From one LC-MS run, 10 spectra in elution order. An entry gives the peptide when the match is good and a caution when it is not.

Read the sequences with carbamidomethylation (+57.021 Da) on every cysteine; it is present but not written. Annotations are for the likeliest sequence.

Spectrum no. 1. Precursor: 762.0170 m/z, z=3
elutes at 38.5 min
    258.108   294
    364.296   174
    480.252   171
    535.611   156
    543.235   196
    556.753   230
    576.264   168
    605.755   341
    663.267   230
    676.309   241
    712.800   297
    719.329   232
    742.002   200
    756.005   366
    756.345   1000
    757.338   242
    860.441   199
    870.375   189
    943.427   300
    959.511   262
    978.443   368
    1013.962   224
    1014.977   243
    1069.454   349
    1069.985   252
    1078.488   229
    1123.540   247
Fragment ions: 576.264 [y5] | 860.441 [y8 +GVK] | 959.511 [y9 +V] | 480.252 [y9 2+] | 556.753 [y10 2+ +D(ca)] | 978.443 [y19 2+] | 1013.962 [y20 2+ +A] | 676.309 [y20 3+] | 1078.488 [y21 2+ +E] | 719.329 [y21 3+] | 258.108 [b3 +GAE] | 663.267 [b14 2+] | 712.800 [b15 2+ +V] | 1069.454 [b22 2+] | 605.755 [y11-NH3 2+] | 1069.985 [y21-NH3 2+] | 756.005 [parent-H2O 3+] | 756.345 [parent-NH3 3+]
Suggested sequence: GAEAANTGKGSLDDVGVKAENDK plus a calcium ion in place of two protons (+37.947 Da), site not determined, 0.40; else something unlisted, 0.60

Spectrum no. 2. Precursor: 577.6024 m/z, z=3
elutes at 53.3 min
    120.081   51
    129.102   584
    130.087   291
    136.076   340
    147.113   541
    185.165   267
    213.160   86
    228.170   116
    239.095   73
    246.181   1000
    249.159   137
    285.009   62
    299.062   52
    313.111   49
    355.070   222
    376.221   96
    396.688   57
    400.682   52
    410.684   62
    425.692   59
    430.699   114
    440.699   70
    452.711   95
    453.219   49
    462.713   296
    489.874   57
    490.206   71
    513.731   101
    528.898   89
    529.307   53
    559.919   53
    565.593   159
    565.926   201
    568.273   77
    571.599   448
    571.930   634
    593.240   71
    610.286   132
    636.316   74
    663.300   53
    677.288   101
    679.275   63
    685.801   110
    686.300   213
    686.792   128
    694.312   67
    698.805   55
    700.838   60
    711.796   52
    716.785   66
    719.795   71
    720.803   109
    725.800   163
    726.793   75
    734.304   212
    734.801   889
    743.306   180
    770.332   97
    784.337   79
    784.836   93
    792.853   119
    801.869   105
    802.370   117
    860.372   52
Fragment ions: none
Suggested sequence: no reliable match

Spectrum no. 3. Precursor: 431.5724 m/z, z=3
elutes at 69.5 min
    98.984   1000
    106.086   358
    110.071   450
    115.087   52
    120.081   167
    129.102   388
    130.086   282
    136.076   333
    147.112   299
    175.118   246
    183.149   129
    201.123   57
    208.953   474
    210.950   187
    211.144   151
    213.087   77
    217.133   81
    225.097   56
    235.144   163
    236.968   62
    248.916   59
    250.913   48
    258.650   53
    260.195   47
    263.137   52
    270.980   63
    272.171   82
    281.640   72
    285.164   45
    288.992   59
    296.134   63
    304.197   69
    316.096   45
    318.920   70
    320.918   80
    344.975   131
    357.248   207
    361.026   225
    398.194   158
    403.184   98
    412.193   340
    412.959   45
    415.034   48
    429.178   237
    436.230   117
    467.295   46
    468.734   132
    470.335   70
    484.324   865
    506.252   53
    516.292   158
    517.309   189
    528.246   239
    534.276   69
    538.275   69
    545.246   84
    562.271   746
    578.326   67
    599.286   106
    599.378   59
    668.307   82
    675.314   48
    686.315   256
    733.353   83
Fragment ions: 147.112 [y1 +K] | 260.195 [y2 +L] | 357.248 [y3 +P] | 470.335 [y4 +L] | 304.197 [y5 2+ +H] | 316.096 [b3 +M(ox)AD(-h2o)] | 429.178 [b4 +I] | 528.246 [b5 +V] | 599.286 [b6 +A] | 686.315 [b7 +S] | 412.193 [b8 2+ +H] | 468.734 [b9 2+ +L] | 129.102 [y1-H2O] | 130.086 [y1-NH3] | 668.307 [b7-H2O] | 403.184 [b8-H2O 2+] | 296.134 [int(ASH)] | 110.071 [imm H]
Suggested sequence: M(ox)AD(-h2o)IVASHLPLK, 0.85; else something unlisted, 0.15
PTMs: oxidation on M1 and dehydration on D3; Error: -0.4 ppm; Protein's organism: Bacillus atrophaeus; Residues whose order the peaks leave open: M1-D3

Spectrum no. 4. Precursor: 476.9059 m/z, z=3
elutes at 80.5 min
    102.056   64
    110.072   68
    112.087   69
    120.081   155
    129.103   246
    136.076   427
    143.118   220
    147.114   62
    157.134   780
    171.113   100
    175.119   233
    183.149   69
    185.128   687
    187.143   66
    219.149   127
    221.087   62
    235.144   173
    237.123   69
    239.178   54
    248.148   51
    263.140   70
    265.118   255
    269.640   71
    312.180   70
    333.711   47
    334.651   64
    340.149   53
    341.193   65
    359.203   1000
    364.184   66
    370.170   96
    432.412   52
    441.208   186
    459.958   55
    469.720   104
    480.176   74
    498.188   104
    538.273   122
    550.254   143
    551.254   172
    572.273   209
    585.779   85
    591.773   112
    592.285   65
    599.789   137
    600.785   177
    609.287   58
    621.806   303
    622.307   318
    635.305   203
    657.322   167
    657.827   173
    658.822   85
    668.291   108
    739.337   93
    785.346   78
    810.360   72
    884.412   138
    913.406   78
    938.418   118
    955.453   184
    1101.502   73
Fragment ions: 175.119 [y1 +R] | 359.203 [y3 +PS] | 498.188 [y4 +D(al)] | 668.291 [y6 +GI] | 334.651 [y6 2+] | 739.337 [y7 +A] | 370.170 [y7 2+] | 810.360 [y8 +A] | 441.208 [y9 2+ +A] | 185.128 [b2 +LA] | 341.193 [y3-H2O] | 480.176 [y4-H2O] | 157.134 [a2] | 143.118 [int(AV-CO)] | 171.113 [int(AV)] | 235.144 [int(VY-CO)] | 237.123 [int(YT-CO)] | 263.140 [int(VY)] | 265.118 [int(YT)] | 364.184 [int(VYT)] | 112.087 [imm R-NH3] | 136.076 [imm Y]
Suggested sequence: LAVYTAAAGIDPSR and an aluminium ion in place of three protons (+23.958 Da), position not fixed by the fragments, 0.90

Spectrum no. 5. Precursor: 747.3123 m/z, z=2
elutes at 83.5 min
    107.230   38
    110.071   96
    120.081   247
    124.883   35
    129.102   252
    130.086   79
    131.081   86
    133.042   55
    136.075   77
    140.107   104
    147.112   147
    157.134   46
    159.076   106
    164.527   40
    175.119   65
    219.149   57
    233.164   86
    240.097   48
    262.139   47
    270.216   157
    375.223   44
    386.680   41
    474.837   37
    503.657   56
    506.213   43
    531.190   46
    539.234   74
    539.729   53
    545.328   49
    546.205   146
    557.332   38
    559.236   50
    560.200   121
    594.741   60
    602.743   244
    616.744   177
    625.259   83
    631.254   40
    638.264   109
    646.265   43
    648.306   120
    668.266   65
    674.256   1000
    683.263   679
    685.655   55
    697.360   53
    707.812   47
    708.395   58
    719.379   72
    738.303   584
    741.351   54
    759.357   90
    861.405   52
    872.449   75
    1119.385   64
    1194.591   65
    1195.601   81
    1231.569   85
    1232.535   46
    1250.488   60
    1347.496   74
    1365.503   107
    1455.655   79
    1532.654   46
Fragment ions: 147.112 [y1 +K] | 262.139 [y2 +D] | 375.223 [y3 +I] | 545.328 [y5 +GL] | 708.395 [y6 +Y] | 668.266 [y11 2+] | 159.076 [b2 +SA] | 1119.385 [b10] | 1347.496 [b12 +ID] | 129.102 [y1-H2O] | 130.086 [y1-NH3] | 131.081 [a2] | 738.303 [parent-H2O 2+] | 136.075 [imm Y]
Suggested sequence: SAEEAMEYGLIDK plus a calcium ion in place of two protons (+37.947 Da), site not determined, 0.65; else something unlisted, 0.35

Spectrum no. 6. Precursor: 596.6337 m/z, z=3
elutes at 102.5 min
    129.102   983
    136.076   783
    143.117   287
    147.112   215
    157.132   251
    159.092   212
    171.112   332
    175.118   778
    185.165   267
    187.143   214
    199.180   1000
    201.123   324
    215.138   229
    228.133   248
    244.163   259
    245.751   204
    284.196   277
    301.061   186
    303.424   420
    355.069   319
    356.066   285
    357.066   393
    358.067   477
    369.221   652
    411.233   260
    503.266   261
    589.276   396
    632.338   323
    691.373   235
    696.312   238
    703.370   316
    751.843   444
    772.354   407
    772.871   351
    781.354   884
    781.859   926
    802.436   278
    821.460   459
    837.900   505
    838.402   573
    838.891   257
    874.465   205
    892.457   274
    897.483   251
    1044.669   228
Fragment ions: 175.118 [y1 +R] | 369.221 [y3 +PP] | 696.312 [y11 2+] | 781.354 [y13 2+ +GL] | 837.900 [y14 2+ +I] | 284.196 [b3 +IIG] | 772.354 [y13-H2O 2+] | 199.180 [a2] | 781.859 [y13 2+ isotope] | 838.402 [y14 2+ isotope]
Suggested sequence: IIGLLEQEENIEPPR, carrying a calcium ion in place of two protons (+37.947 Da) at an undetermined site, 0.40; else something unlisted, 0.60

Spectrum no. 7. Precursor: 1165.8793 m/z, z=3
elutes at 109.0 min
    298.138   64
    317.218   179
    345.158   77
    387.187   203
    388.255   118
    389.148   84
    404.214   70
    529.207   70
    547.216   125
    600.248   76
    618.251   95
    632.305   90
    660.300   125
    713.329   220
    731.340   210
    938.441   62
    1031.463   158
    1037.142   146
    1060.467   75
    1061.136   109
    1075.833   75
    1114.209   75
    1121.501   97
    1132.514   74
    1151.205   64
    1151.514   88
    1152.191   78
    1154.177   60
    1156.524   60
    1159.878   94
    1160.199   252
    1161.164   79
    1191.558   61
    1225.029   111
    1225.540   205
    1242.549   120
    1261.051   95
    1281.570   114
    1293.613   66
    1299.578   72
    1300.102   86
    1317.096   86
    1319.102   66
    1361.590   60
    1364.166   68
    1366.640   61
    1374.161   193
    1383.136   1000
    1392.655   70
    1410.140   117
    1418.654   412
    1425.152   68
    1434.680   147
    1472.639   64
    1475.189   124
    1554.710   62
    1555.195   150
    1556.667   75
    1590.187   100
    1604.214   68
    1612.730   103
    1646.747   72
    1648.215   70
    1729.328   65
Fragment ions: 317.218 [y3 +IGK] | 388.255 [y4 +A] | 1434.680 [y13] | 1242.549 [y23 2+] | 1383.136 [y26 2+ +PAL] | 1418.654 [y27 2+ +A] | 1475.189 [y28 2+ +L] | 1555.195 [y29 2+ +C] | 1612.730 [y30 2+ +D] | 387.187 [b4] | 547.216 [b5 +C] | 660.300 [b6 +L] | 731.340 [b7 +A] | 1031.463 [b20 2+] | 1554.710 [b29 2+] | 1590.187 [b30 2+ +A] | 1646.747 [b31 2+ +I] | 1374.161 [y26-H2O 2+] | 1410.140 [y27-NH3 2+] | 1604.214 [y30-NH3 2+] | 529.207 [b5-H2O] | 713.329 [b7-H2O] | 632.305 [a6] | 1159.878 [parent-H2O 3+] | 1160.199 [parent-NH3 3+] | 345.158 [int(CLA)] | 389.148 [int(IDC)]
Suggested sequence: TGIDCLAPALGSVHGPYKGEPNLGFEEMEAIGK, carrying a calcium ion in place of two protons (+37.947 Da) at an undetermined site, 0.40; else something unlisted, 0.60

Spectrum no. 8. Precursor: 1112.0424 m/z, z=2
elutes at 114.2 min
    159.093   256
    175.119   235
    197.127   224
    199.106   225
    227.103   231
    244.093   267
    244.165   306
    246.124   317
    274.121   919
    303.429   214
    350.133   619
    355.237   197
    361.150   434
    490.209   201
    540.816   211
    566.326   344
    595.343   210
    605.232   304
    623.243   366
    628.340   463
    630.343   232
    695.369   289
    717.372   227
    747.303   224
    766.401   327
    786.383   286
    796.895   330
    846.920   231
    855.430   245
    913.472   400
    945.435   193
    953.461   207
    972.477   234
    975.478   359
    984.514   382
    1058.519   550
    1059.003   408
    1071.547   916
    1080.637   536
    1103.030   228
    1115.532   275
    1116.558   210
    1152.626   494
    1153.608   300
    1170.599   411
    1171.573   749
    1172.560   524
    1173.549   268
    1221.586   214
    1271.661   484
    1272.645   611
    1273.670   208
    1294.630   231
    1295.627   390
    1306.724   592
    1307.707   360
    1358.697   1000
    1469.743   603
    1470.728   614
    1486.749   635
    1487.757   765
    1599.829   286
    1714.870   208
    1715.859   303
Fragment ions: 566.326 [y4] | 695.369 [y5 +E] | 766.401 [y6 +A] | 913.472 [y7 +F] | 984.514 [y8 +A] | 1071.547 [y9 +S] | 1170.599 [y10 +V] | 1271.661 [y11 +T] | 1358.697 [y12 +S] | 1486.749 [y13 +Q] | 1599.829 [y14 +I] | 1714.870 [y15 +D] | 274.121 [b2 +SW] | 361.150 [b3 +S] | 623.243 [b5 +FD] | 1469.743 [y13-NH3] | 1059.003 [y18-H2O 2+] | 490.209 [b4-H2O] | 605.232 [b5-H2O] | 246.124 [a2] | 1103.030 [parent-NH3 2+] | 350.133 [int(SFD)] | 159.093 [imm W] | 1487.757 [y13 isotope] | 1715.859 [y15 isotope]
Suggested sequence: SWSFDIQSTVSAFAEQYKK isolated at M+1, 0.99
PTMs: none; Protein's organism: Bacillus atrophaeus; Residues whose order the peaks leave open: S1-W2, Q16-K19

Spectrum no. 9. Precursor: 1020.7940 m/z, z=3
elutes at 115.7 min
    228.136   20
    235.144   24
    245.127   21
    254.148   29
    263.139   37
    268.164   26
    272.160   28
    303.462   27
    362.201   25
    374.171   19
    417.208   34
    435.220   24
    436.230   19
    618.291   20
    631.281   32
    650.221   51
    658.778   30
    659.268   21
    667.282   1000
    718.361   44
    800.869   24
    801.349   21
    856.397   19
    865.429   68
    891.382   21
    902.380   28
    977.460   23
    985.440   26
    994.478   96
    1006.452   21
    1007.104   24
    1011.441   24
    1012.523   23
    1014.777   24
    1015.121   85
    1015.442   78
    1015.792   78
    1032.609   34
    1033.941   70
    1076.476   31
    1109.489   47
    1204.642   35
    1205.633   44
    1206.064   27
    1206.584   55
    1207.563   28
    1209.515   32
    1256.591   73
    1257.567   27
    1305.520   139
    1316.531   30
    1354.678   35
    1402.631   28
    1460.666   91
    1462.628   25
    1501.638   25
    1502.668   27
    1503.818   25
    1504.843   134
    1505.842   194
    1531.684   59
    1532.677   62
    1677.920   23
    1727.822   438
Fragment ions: 718.361 [y6] | 865.429 [y7 +F] | 994.478 [y8 +E] | 1109.489 [y9 +D] | 1256.591 [y10 +F] | 1460.666 [y12 +GF] | 1531.684 [y13 +A] | 1727.822 [y15 +PV] | 1206.064 [y21 2+] | 650.221 [b6] | 667.282 [b12 2+] | 800.869 [b15 2+ +PVA] | 1033.941 [b19 2+] | 977.460 [y8-NH3] | 902.380 [b8-NH3] | 1316.531 [b12-NH3] | 658.778 [b12-NH3 2+] | 1014.777 [parent-H2O 3+] | 1015.121 [parent-NH3 3+] | 268.164 [int(PVA)] | 1532.677 [y13 isotope]
Suggested sequence: M(ox)QGYGD(-h2o)RIQNGDPVAGFFDEFGQMVQR, 0.35; else something unlisted, 0.65

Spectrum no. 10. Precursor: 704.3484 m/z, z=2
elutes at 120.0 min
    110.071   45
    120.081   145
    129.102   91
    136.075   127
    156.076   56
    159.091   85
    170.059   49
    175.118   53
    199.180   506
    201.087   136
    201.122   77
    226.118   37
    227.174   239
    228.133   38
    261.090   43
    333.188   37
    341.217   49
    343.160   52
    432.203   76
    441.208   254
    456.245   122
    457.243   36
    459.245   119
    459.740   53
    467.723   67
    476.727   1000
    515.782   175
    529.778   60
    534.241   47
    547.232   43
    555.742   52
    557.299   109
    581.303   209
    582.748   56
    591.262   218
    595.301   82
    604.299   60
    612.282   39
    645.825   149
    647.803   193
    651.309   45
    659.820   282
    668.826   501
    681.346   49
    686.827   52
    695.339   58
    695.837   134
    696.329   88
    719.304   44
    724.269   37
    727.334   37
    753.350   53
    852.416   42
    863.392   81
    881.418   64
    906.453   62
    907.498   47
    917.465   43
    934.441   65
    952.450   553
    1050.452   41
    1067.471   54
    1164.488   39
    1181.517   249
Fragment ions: none
Suggested sequence: no peptide assigned

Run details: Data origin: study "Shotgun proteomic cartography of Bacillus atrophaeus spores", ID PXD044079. Species of origin: Bacillus atrophaeus ATCC 9372. The proteins underwent trypsin digestion. Data were collected on Q Exactive HF.